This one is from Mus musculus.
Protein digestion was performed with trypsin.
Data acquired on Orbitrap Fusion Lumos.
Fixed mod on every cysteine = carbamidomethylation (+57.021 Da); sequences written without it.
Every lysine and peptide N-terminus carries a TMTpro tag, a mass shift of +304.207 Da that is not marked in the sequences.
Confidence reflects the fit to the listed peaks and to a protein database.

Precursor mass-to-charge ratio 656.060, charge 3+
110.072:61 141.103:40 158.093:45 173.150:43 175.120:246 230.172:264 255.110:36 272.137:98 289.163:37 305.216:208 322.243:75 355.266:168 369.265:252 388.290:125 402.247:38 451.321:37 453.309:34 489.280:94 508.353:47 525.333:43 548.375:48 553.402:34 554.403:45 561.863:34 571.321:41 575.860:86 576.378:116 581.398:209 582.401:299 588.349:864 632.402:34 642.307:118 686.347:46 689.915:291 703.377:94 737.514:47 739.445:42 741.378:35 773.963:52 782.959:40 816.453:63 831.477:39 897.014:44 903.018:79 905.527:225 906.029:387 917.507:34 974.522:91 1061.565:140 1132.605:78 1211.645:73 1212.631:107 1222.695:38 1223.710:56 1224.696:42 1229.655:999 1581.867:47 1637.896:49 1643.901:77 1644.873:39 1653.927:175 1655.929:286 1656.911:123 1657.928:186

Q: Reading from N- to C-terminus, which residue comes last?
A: R, that is, arginine.

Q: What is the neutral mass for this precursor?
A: From (m/z − 1.00728) × 3 we get 1965.158 Da.

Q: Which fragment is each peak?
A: 175.120 = y1+, 289.163 = y2+, 402.247 = y3+, 489.280 = y4+, 588.349 = y5+, 703.377 = y6+, 816.453 = y7+, 917.507 = y8+, 974.522 = y9+, 1061.565 = y10+, 1132.605 = y11+, 1229.655 = y12+, 737.514 = b1+, 369.265 = b1++, 453.309 = b3++, 525.333 = b5++, 575.860 = b6++, 632.402 = b7++, 689.915 = b8++, 739.445 = b9++, 782.959 = b10++, 158.093 = y1-NH3+, 272.137 = y2-NH3+, 571.321 = y5-NH3+, 686.347 = y6-NH3+, 1211.645 = y12-H2O+, 1212.631 = y12-NH3+, 773.963 = b10-H2O++, 305.216 = intact tag

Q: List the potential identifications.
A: KPASGTLDVSLNR, probability 0.99